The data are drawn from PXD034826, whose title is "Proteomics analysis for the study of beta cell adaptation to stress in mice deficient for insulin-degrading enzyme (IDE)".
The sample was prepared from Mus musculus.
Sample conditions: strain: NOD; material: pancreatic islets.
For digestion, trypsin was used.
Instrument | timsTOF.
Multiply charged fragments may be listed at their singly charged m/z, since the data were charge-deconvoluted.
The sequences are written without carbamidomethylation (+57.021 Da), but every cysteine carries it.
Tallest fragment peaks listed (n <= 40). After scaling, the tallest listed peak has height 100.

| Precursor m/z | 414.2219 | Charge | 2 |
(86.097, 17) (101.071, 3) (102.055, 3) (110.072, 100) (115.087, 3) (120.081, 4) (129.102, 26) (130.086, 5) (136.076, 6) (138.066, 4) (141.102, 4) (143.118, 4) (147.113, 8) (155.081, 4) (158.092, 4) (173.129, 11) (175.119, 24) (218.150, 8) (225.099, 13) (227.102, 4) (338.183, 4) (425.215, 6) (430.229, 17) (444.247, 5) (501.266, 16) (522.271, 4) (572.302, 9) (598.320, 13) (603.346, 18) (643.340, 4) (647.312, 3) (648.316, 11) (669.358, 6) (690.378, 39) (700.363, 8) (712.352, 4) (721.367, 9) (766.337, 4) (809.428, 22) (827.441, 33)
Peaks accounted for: y1 +R = 175.119, y5 = 603.346, y6 +S = 690.378, b2 +HS = 225.099, b3 +L = 338.183, b4 +S = 425.215, y1-NH3 = 158.092, prec = 827.441, immonium L/I = 86.097, immonium H = 110.072
Best match: HSLSLDR [likely, 70%] or HSTVVER [long shot, 10%]
Precursor neutral mass: 826.429 Da